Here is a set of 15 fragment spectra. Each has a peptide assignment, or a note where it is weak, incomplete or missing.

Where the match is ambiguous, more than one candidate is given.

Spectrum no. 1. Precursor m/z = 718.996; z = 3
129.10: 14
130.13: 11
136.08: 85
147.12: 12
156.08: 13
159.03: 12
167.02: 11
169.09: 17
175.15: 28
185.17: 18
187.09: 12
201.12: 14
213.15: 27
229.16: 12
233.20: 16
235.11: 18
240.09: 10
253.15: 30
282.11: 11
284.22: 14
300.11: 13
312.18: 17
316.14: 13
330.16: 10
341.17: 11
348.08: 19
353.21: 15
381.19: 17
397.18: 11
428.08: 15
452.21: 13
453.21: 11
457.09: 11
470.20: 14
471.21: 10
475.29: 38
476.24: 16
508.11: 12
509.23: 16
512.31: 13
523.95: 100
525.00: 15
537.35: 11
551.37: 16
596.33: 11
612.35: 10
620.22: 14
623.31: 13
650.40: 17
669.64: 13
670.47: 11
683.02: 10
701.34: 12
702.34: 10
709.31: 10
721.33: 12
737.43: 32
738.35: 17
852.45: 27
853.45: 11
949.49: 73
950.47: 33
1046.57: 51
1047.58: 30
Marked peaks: -
Candidate peptides: no peptide assigned
Measured neutral mass: 2153.966 Da

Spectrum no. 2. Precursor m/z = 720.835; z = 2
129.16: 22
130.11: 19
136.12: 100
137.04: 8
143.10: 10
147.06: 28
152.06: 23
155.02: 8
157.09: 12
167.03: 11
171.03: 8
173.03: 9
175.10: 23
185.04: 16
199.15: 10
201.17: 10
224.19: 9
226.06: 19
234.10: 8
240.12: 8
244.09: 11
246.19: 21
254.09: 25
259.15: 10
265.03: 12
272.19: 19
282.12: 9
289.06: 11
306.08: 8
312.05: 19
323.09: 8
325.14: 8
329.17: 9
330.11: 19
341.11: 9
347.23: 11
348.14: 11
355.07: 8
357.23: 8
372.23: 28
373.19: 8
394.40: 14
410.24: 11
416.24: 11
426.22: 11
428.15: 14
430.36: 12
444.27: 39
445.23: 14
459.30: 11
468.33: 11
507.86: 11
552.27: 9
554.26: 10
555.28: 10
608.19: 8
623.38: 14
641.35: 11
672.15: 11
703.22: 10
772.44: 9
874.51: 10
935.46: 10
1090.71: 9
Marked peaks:
444.27  y4
147.06  y1
254.09  b3-H2O
246.19  y2
272.19  b3
185.04  b2
445.23  y4 iso1
157.09  a2
426.22  y4-H2O
347.23  y3
167.03  b2-H2O
244.09  a3
555.28  y5-NH3
772.44  y7
329.17  y3-H2O
341.11  b4-H3PO4
Candidate peptides:
1. SPSS(ph)TESLQPTVK 40%
2. SPSST(ph)ESLQPTVK 25%
3. S(ph)PSSTESLQPTVK 15%
4. SPS(ph)STESLQPTVK 10%
These differ only in where the modification sits.
Measured neutral mass: 1439.655 Da

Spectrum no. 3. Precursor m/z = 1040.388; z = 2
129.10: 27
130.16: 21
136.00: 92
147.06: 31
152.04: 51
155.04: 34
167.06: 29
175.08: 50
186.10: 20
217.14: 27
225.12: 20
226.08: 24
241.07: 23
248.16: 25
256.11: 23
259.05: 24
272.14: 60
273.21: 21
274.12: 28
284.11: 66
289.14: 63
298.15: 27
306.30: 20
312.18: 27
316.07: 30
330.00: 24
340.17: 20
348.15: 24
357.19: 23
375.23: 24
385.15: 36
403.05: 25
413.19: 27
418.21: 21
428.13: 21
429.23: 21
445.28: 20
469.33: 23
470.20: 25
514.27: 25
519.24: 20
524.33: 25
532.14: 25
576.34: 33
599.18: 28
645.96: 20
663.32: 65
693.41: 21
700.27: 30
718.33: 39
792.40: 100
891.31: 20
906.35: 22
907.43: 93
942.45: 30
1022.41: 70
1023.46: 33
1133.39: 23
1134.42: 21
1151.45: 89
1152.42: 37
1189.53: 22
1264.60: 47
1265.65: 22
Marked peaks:
792.40  y7
907.43  y8
1151.45  y10
1022.41  y9
663.32  y6
289.14  y2
272.14  y2-NH3
175.08  y1
1264.60  y11
718.33  b7-H3PO4
1152.42  y10 iso1
576.34  y5
1023.46  y9 iso1
274.12  b3-H3PO4
217.14  b2-H3PO4
403.05  b4-H3PO4
532.14  b5-H3PO4
1265.65  y11 iso1
418.21  y3
519.24  y4
Candidate peptides:
1. FS(ph)GEEGEIEDDESGTENR 99%
Cleavages seen: 11 of 17
Measured neutral mass: 2078.761 Da

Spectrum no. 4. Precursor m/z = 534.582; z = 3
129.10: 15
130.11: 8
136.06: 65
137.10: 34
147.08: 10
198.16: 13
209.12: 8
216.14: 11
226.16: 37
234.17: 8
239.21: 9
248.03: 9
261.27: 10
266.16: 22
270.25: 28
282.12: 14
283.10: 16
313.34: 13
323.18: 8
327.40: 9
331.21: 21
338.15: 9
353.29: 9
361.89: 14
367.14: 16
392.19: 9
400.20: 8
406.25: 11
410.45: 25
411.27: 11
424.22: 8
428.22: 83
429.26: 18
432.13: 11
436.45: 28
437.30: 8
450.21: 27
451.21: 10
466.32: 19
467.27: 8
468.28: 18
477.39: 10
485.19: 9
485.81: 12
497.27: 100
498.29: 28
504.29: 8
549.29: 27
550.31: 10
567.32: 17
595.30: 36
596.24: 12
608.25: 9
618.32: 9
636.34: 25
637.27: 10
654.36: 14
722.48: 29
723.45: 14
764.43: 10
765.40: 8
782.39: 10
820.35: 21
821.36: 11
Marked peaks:
497.27  y5-H3PO4
595.30  y5
549.29  b6-H2O
450.21  b5-H2O
266.16  b3
820.35  y7
468.28  b5
567.32  b6
367.14  b4
129.10  b2
654.36  b7
596.24  y5 iso1
821.36  y7 iso1
216.14  y2-H3PO4
550.31  b6-H2O iso1
782.39  b8
147.08  y1
451.21  b5-H2O iso1
618.32  y11^2
504.29  b10^2
400.20  y4-H3PO4
Candidate peptides:
1. GAHTTVSQPQPSPS(ph)K 75%
2. GAHTTVSQPQPS(ph)PSK 25%
These differ only in where the modification sits.
Measured neutral mass: 1600.724 Da

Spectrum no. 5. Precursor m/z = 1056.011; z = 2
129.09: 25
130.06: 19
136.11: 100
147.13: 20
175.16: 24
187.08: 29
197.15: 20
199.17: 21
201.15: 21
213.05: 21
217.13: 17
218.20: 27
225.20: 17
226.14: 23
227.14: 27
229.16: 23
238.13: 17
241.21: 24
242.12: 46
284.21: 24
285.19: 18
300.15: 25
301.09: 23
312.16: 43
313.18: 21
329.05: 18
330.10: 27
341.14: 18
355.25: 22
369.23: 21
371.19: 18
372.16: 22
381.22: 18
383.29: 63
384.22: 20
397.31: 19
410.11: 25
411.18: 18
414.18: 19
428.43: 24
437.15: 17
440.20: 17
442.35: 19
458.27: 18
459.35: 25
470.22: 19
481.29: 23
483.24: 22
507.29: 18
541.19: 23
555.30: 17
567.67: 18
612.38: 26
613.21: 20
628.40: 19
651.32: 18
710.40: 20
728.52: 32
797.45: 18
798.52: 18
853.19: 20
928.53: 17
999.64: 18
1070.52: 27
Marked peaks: -
Candidate peptides: no reliable match
Measured neutral mass: 2110.007 Da

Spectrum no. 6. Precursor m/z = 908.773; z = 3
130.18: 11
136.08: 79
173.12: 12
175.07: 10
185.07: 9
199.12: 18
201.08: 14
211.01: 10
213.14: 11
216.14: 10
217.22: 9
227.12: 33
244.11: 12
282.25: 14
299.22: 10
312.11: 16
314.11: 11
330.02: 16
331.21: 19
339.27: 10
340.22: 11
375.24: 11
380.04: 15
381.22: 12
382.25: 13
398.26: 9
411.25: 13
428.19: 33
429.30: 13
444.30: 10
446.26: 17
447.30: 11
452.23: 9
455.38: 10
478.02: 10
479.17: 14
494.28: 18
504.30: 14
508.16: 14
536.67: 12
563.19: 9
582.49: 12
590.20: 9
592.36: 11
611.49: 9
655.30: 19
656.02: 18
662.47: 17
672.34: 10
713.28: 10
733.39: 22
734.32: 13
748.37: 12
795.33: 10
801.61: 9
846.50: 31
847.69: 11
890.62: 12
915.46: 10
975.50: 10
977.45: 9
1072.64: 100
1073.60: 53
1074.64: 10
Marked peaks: -
Candidate peptides: no confident match
Measured neutral mass: 2723.297 Da

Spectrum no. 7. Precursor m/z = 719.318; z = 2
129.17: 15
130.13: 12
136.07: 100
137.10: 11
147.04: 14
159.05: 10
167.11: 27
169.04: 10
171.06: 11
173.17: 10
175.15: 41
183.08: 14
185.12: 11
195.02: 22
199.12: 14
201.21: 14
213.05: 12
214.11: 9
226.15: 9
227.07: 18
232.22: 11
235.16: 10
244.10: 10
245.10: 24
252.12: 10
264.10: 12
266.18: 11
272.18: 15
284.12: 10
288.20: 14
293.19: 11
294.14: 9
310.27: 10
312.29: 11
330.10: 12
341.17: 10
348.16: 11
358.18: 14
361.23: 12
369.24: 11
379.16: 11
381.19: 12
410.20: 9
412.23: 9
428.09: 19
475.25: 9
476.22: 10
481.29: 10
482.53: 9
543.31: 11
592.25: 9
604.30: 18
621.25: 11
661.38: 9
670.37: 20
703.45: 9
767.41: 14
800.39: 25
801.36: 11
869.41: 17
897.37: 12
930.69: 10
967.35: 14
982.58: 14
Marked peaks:
175.15  y1
800.39  y7
245.10  b2
670.37  precursor-H3PO4^2
227.07  b2-H2O
604.30  y5
869.41  y8-H3PO4
272.18  y2-H2O
967.35  y8
358.18  b3
982.58  y9-H3PO4
361.23  y3
330.10  a3
801.36  y7 iso1
476.22  y4
703.45  y6
Candidate peptides:
1. EDLLS(ph)PVQDADR 99%
Cleavages seen: 9 of 11
Measured neutral mass: 1436.621 Da

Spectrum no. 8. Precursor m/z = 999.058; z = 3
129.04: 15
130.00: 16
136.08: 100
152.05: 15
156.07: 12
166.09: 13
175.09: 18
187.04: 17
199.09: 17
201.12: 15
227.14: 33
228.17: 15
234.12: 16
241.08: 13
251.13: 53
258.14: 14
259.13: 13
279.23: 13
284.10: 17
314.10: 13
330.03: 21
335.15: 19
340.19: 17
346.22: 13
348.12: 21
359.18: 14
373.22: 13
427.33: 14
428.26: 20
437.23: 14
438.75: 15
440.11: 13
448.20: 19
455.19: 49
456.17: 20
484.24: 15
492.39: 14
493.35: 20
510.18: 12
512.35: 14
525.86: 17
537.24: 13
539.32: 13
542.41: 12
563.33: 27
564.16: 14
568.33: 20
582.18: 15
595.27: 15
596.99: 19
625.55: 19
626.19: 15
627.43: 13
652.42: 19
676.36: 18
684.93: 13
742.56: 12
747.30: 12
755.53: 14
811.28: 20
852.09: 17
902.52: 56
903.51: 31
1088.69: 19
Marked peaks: -
Candidate peptides: no reliable match
Measured neutral mass: 2994.152 Da

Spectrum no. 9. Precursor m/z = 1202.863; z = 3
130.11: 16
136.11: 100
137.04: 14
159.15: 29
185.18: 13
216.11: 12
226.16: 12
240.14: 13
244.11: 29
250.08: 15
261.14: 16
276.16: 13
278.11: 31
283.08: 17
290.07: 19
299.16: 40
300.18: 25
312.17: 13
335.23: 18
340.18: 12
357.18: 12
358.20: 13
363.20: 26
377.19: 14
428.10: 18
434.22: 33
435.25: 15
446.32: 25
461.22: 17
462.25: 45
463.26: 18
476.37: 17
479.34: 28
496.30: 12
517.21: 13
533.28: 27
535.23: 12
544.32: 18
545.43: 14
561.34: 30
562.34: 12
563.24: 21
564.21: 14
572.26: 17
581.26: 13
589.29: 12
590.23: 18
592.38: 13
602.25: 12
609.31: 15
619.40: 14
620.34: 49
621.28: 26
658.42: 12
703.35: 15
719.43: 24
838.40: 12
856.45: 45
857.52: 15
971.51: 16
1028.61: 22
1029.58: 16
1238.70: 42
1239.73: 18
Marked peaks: -
Candidate peptides: no peptide assigned
Measured neutral mass: 3605.567 Da

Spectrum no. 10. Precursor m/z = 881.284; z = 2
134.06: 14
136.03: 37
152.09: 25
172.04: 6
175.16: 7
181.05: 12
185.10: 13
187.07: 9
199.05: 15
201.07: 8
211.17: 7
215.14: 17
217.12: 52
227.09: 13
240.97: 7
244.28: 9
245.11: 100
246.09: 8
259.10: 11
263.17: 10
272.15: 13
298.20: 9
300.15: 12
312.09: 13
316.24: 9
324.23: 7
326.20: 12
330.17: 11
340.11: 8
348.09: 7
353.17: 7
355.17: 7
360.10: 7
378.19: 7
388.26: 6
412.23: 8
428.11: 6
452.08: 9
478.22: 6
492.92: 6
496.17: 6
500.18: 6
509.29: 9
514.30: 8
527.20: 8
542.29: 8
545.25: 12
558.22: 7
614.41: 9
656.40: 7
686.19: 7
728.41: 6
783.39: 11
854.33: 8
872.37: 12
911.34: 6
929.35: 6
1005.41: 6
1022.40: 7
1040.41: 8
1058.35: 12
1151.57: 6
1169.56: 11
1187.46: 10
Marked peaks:
245.11  y2-H2O
134.06  y1
545.25  b8
1058.35  b13-H3PO4
259.10  b4
1187.46  b14-H3PO4
263.17  y2
316.24  b5
298.20  b5-H2O
527.20  b8-H2O
412.23  b7-H2O
656.40  b9-H2O
378.19  y3
360.10  y3-H2O
355.17  b6-H2O
240.97  b4-H2O
172.04  b3
929.35  b12-H3PO4
Candidate peptides:
1. GGGSGGGDES(ph)EGEEVDED 99%
Cleavages seen: 7 of 17
Measured neutral mass: 1760.553 Da

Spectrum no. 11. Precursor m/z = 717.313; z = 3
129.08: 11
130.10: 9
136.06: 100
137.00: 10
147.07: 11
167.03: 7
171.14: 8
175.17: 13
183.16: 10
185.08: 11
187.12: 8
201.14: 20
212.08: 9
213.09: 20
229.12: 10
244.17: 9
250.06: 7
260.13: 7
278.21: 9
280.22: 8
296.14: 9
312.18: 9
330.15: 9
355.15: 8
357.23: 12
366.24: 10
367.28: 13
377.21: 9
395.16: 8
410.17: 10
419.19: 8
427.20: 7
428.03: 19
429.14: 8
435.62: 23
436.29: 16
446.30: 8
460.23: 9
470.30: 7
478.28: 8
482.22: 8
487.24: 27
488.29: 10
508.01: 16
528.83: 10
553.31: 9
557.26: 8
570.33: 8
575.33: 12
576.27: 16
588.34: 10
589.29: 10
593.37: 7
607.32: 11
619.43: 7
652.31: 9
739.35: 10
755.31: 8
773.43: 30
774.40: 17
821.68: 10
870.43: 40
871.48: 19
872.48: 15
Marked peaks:
870.43  y10
773.43  y9
487.24  y5
435.62  y10^2
871.48  y10 iso1
774.40  y9 iso1
576.27  b5-H2O
175.17  y1
588.34  y6
488.29  y5 iso1
229.12  y2-NH3
296.14  b3-H2O
244.17  y5^2
570.33  y6-H2O
755.31  y9-H2O
167.03  y3^2
593.37  b6-H3PO4
470.30  y5-NH3
427.20  b4
Candidate peptides:
1. ESPLS(ph)PPT(ph)VPDPGGATPGSAR 45%
2. ES(ph)PLS(ph)PPTVPDPGGATPGSAR 40%
3. ES(ph)PLSPPT(ph)VPDPGGATPGSAR 15%
These differ only in where the modification sits.
Measured neutral mass: 2148.917 Da

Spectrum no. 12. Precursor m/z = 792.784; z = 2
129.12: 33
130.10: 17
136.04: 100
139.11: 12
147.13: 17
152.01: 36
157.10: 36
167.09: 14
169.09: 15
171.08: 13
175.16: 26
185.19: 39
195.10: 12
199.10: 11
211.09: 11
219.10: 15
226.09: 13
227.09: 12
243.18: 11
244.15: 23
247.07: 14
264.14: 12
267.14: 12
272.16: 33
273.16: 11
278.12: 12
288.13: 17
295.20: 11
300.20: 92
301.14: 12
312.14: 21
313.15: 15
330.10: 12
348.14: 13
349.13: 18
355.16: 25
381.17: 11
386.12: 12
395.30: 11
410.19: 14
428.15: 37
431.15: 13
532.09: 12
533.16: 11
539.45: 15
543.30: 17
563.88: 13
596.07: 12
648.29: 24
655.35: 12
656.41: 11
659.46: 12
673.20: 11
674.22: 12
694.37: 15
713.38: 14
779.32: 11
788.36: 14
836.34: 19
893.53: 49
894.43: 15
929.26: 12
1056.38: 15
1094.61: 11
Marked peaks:
136.04  imm. Y
300.20  b3
893.53  y9-H3PO4
185.19  b2
157.10  a2
272.16  a3
648.29  y6-H3PO4
836.34  y8-H3PO4
349.13  y3
894.43  y9-H3PO4 iso1
1056.38  y10-H3PO4
167.09  b2-H2O
431.15  b4
779.32  y7-H3PO4
Candidate peptides:
1. LADMYGGMDS(ph)DKDS 90%
2. LADMYGGMDSDKDS(ph) 10%
These differ only in where the modification sits.
Cleavages seen: 4 of 13
Measured neutral mass: 1583.553 Da

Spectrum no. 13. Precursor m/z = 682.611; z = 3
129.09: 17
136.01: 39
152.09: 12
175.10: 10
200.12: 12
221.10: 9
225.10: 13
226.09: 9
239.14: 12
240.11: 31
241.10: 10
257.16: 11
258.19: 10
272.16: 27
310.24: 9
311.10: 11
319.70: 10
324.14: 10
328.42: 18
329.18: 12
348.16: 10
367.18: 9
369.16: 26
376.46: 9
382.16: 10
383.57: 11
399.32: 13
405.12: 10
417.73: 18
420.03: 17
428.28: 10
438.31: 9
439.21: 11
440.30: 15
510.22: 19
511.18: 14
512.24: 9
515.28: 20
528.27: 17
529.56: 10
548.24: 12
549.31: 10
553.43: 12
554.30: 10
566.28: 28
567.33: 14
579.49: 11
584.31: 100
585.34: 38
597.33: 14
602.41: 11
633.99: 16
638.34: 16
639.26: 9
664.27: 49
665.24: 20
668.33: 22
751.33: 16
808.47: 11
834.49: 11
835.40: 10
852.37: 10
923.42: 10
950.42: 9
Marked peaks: -
Candidate peptides: no confident match
Measured neutral mass: 2044.811 Da

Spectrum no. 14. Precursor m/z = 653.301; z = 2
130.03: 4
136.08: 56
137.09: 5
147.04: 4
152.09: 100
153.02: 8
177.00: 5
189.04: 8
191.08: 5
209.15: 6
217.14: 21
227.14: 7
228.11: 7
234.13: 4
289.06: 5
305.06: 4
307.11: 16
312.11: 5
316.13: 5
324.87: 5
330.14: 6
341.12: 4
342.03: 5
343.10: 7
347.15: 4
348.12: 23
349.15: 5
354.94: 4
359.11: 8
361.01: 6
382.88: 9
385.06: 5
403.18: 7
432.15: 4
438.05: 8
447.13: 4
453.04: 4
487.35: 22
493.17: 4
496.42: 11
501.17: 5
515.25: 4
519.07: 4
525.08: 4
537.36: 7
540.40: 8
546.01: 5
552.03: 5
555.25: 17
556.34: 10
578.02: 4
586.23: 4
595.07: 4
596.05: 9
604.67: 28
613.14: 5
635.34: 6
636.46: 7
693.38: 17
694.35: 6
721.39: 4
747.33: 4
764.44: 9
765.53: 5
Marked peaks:
604.67  precursor-H3PO4^2
487.35  y4
217.14  b2
693.38  y6-H3PO4
382.88  y7-H3PO4^2
764.44  y7-H3PO4
189.04  a2
694.35  y6-H3PO4 iso1
635.34  b6-NH3
316.13  b3
765.53  y7-H3PO4 iso1
515.25  b5
721.39  b7-H3PO4
147.04  y1
Candidate peptides:
1. SEVQAHS(ph)PSRK 99%
Cleavages seen: 5 of 10
Measured neutral mass: 1304.587 Da

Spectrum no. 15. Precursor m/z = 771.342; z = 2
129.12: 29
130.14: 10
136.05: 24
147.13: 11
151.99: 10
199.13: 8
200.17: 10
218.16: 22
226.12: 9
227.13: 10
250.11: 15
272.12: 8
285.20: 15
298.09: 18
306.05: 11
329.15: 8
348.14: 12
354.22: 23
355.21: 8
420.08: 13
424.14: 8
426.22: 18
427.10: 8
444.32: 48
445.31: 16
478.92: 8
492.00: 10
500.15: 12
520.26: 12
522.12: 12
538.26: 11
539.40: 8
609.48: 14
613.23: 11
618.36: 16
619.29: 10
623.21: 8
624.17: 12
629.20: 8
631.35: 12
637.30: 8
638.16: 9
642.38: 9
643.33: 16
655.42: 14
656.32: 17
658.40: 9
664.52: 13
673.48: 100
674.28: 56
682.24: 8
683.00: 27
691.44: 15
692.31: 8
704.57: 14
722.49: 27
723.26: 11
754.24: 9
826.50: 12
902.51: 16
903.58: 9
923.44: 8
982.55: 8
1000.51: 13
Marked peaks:
444.32  y4
129.12  y1-H2O
722.49  precursor-H3PO4^2
354.22  b3-H3PO4
218.16  y2
426.22  y4-H2O
618.36  b5-H3PO4
445.31  y4 iso1
285.20  b2
1000.51  b9-H3PO4
826.50  y8
147.13  y1
200.17  y2-H2O
642.38  y6
329.15  y3-H2O
355.21  b3-H3PO4 iso1
424.14  a3
Candidate peptides:
1. KRS(ph)PS(ph)PSPTPEAK 30%
2. KRSPSPS(ph)PT(ph)PEAK 25%
3. KRS(ph)PSPSPT(ph)PEAK 15%
4. KRS(ph)PSPS(ph)PTPEAK 15%
These differ only in where the modification sits.
Measured neutral mass: 1540.669 Da

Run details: The sample is from Mus musculus. The instrument in this experiment was Orbitrap Fusion Lumos. Fragment tolerance: 0.5 m/z.